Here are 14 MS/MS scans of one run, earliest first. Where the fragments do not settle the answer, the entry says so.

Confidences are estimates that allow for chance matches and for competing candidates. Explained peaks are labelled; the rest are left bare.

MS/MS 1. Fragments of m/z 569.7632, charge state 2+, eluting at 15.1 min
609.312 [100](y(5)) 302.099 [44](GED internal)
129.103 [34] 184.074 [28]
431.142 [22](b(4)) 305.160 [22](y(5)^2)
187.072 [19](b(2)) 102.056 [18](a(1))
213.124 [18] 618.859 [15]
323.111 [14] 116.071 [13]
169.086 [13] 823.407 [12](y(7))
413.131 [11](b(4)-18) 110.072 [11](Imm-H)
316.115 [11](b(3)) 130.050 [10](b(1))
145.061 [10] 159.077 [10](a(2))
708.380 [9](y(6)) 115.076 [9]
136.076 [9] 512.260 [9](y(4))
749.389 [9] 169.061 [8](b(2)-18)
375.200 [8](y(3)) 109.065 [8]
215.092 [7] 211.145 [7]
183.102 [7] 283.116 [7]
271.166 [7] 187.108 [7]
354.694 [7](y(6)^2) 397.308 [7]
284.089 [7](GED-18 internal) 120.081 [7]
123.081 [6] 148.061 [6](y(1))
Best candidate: [+42.0106]-SGEDVPHRAE
Match probability: 99%
Modifications: acetylation on the N-terminus | Calculated monoisotopic mass: 1137.5051 Da | Precursor error: +6.0 ppm | Cleavages seen: 8 of 9 | Residues the ladder does not order: R8-A9

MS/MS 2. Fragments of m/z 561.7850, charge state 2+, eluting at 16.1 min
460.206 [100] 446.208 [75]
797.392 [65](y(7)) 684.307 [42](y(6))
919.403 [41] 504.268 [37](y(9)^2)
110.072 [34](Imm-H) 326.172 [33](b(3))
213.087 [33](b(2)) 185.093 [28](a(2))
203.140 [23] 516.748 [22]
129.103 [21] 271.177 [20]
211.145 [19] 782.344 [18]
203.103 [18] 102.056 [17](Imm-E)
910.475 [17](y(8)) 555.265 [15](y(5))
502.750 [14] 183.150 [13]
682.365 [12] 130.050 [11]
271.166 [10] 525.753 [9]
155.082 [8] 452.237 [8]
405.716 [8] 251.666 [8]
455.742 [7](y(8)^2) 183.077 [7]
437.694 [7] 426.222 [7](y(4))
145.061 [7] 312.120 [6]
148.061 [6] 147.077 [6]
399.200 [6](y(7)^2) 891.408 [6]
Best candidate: DPIIEERHGG
Match probability: 99%
Modifications: none | Calculated monoisotopic mass: 1121.5465 Da | Precursor error: +7.9 ppm | Cleavages seen: 6 of 9 | Residues the ladder does not order: R7-G10

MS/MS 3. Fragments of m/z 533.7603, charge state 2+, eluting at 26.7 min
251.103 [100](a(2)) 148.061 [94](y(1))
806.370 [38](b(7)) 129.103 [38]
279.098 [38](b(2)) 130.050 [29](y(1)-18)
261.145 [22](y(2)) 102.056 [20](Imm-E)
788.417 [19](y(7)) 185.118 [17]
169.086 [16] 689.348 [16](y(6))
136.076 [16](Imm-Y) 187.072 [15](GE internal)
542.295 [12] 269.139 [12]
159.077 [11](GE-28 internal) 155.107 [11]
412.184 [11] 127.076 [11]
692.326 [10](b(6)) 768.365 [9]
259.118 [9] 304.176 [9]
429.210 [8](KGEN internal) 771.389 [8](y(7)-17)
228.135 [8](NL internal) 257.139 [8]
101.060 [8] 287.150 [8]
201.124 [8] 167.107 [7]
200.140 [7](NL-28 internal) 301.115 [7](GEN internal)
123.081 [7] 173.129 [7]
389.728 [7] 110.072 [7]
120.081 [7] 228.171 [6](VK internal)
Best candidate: DYVKGENLE
Match probability: 90%
Modifications: none | Calculated monoisotopic mass: 1065.4979 Da | Precursor error: +7.7 ppm | Cleavages seen: 5 of 8 | Residues the ladder does not order: D1-Y2, K4-E6

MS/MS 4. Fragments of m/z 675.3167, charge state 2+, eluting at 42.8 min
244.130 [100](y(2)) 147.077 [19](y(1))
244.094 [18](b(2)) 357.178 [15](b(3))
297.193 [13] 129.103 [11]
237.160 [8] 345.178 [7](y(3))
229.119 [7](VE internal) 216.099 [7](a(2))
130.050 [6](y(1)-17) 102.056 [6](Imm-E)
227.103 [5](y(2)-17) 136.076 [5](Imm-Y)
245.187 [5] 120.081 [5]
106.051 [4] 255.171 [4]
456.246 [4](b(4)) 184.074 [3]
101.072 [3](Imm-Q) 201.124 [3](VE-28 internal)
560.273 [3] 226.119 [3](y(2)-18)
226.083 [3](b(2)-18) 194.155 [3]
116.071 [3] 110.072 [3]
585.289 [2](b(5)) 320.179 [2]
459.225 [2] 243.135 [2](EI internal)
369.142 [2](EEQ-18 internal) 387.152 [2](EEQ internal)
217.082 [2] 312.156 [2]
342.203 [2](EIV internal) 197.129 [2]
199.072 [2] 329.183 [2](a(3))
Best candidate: NEIVEEQYTPQ
Match probability: 98%
Modifications: none | Calculated monoisotopic mass: 1348.6147 Da | Precursor error: +3.1 ppm | Cleavages seen: 7 of 10 | Residues the ladder does not order: N1-E2, E6-Y8

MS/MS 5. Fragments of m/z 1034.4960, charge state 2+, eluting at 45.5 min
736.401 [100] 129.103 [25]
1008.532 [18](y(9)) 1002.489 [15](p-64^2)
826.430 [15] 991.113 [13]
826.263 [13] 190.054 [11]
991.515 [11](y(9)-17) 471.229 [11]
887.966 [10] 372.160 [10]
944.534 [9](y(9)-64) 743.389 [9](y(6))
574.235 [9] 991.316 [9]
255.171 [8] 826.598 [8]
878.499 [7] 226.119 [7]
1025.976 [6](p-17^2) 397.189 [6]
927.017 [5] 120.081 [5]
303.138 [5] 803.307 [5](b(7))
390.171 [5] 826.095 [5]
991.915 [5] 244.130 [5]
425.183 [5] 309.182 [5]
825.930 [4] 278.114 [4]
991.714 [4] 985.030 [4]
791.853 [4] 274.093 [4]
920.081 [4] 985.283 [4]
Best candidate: [+42.0106]-SDSLDNEEKPPAPPLRM[+15.9949]N
Match probability: 60%

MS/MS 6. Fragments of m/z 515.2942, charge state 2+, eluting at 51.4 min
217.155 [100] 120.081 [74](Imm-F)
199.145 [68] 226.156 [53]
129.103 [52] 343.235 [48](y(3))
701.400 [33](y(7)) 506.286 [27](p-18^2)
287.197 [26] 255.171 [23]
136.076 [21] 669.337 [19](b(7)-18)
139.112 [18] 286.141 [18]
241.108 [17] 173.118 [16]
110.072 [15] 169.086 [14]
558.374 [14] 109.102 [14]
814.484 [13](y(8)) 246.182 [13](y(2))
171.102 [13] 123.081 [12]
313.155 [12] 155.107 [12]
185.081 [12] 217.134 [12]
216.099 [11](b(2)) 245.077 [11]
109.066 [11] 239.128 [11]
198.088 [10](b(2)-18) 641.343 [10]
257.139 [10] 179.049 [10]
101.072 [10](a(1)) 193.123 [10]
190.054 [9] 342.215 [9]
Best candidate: QSLGGPFPKV
Match probability: 90%
Modifications: none | Calculated monoisotopic mass: 1028.5655 Da | Precursor error: +8.1 ppm | Cleavages seen: 4 of 9 | Residues the ladder does not order: Q1-S2, G4-F7, K9-V10

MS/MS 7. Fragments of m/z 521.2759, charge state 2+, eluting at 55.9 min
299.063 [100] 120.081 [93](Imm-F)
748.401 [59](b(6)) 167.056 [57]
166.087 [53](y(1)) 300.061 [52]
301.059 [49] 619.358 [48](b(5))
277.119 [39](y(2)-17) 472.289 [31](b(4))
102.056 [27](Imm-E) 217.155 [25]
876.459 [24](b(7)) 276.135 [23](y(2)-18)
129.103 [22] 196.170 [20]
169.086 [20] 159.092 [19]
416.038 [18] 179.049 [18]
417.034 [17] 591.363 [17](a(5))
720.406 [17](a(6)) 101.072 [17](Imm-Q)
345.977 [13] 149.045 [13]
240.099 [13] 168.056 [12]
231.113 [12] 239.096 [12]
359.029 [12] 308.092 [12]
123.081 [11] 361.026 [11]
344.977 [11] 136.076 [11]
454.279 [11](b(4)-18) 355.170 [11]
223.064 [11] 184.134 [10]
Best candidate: RTITFEQF
Match probability: 85%
Modifications: none | Calculated monoisotopic mass: 1040.5291 Da | Precursor error: +7.8 ppm | Cleavages seen: 4 of 7 | Residues the ladder does not order: R1-T4

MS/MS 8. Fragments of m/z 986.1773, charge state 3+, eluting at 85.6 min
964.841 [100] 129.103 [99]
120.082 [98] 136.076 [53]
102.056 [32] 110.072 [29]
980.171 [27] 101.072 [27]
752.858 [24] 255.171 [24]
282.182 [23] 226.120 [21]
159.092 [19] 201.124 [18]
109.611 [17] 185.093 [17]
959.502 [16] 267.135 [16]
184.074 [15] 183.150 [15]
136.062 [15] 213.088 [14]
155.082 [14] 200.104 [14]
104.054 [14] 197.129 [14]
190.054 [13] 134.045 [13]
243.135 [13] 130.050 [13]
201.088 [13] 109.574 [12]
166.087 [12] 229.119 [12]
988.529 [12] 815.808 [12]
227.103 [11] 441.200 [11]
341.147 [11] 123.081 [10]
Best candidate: no peptide assigned

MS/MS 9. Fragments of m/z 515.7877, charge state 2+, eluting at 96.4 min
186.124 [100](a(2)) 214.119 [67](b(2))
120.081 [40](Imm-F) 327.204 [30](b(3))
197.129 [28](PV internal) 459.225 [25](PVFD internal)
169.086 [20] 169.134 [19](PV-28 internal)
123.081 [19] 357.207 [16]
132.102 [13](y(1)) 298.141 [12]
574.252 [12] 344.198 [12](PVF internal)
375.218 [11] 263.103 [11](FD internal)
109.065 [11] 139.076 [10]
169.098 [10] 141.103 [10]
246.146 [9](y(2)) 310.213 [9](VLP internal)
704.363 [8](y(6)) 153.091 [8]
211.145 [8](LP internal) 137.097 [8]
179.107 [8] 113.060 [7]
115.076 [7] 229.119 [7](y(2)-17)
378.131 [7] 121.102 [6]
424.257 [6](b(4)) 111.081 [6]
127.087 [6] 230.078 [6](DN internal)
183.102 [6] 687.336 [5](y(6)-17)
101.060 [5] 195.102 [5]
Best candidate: NVLPVFDNL
Match probability: 90%
Modifications: none | Calculated monoisotopic mass: 1029.5495 Da | Precursor error: +11.0 ppm | Cleavages seen: 5 of 8 | Residues the ladder does not order: N1-V2, V5-D7

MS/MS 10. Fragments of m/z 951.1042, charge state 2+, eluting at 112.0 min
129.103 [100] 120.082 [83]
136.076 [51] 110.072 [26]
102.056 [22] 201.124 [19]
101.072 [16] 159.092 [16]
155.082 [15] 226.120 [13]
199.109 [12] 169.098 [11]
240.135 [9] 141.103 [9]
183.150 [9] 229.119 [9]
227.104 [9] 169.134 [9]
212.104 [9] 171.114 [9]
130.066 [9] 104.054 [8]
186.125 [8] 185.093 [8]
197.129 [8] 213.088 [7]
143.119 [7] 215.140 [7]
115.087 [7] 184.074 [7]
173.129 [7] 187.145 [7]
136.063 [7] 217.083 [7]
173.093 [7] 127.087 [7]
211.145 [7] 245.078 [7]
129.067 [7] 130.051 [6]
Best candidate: unassigned

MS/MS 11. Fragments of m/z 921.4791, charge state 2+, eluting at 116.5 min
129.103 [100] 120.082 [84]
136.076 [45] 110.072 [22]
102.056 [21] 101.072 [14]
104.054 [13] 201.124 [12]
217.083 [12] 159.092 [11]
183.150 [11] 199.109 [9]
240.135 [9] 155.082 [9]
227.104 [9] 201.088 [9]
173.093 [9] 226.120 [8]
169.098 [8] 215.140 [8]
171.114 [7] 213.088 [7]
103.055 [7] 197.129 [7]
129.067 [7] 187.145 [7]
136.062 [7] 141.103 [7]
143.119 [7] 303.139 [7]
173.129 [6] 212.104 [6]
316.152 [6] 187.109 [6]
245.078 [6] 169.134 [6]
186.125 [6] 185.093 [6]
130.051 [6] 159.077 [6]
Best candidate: unknown

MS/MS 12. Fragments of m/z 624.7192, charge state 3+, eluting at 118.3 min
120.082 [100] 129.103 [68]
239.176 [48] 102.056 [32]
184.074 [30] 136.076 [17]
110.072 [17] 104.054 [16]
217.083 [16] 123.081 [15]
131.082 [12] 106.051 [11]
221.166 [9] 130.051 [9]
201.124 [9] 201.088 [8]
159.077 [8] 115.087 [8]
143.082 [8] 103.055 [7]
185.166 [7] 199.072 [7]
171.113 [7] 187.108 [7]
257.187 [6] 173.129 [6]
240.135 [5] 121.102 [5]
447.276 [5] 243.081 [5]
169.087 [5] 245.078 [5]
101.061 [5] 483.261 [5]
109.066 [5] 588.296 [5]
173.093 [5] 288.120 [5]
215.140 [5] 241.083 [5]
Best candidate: unassigned

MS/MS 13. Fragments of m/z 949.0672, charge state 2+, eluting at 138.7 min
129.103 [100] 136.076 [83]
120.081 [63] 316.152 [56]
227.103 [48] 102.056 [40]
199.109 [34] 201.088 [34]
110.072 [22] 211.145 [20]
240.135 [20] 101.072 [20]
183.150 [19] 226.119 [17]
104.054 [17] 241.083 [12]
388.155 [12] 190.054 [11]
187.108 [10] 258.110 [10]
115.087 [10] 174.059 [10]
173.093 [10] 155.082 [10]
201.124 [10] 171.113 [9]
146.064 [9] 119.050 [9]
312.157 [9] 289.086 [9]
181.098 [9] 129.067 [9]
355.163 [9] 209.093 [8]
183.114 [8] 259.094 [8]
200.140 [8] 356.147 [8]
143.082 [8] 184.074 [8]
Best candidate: unassigned

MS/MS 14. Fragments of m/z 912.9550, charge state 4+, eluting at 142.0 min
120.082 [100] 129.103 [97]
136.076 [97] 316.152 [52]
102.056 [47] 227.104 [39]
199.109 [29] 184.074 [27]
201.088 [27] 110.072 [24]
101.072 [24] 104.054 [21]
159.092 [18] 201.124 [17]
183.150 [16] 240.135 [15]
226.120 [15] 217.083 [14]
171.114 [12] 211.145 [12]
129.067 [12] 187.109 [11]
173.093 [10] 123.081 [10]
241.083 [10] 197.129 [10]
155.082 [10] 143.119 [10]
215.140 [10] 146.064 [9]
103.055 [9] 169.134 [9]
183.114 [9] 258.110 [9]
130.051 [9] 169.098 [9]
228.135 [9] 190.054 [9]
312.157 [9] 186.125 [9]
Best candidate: unassigned

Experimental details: Sample organism: Mus musculus. Sample details: material: brain; strain: C57BL/KS; genotype: Lepr db/+; health: lean control; time: age 15 weeks. Enzyme: none (no digestion step). How were the ions fragmented? By HCD.